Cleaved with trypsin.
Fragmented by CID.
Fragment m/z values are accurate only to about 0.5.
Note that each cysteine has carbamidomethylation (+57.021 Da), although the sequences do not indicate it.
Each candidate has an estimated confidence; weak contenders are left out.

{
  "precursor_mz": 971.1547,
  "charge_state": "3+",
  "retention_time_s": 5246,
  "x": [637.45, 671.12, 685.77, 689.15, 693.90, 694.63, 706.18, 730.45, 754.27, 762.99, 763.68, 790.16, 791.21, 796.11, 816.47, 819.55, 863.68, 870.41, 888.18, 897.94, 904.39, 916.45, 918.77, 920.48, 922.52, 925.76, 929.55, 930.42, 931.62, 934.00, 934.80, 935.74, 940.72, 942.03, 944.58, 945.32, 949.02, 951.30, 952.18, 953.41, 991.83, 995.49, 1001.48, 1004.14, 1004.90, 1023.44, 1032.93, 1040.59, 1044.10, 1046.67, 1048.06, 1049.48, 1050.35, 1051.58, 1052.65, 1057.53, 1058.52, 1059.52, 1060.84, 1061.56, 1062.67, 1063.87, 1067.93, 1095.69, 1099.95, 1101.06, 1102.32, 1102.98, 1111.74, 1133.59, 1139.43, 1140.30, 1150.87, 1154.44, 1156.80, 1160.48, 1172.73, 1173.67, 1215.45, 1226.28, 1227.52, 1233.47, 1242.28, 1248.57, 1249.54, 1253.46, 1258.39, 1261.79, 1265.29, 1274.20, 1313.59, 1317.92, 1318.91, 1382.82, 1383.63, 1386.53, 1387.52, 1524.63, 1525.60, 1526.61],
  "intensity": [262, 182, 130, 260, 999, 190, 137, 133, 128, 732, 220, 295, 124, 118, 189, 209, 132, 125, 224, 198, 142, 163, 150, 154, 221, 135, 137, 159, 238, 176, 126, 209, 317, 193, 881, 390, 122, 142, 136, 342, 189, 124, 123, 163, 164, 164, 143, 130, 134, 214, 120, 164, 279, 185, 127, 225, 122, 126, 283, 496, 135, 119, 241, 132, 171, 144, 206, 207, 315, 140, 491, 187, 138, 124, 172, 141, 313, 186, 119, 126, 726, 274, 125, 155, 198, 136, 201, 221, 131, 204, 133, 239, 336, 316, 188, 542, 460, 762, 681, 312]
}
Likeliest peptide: DGIEPGHIPGSVNIPFTEFLTNEGLEK with an M+1 precursor - 75%; alternatively DGIEPGHIPGSVN[+0.9840]IPFTEFLTNEGLEK - 10%
Deamidation and a 13C precursor both add about 1 Da.
Measured neutral mass: 2910.442 Da (M+1 peak)
Explained peaks for the leading candidate: b14 2+ 693.90 | y13 1524.63 | y13 2+ 762.99 | y13 isotope 1525.60 | b14 1386.53 | b14 isotope 1387.52 | b26 2+ 1382.82 | b21 2+ 1111.74 | y7 790.16 | b20 2+ 1060.84 | y9 1050.35 | b13 2+ 637.45 | y6 689.15 | b25 2+ 1317.92 | y19 2+ 1046.67 | y14 2+ 819.55 | y23 2+ 1248.57 | b7 706.18 | y16 2+ 925.76 | y7 isotope 791.21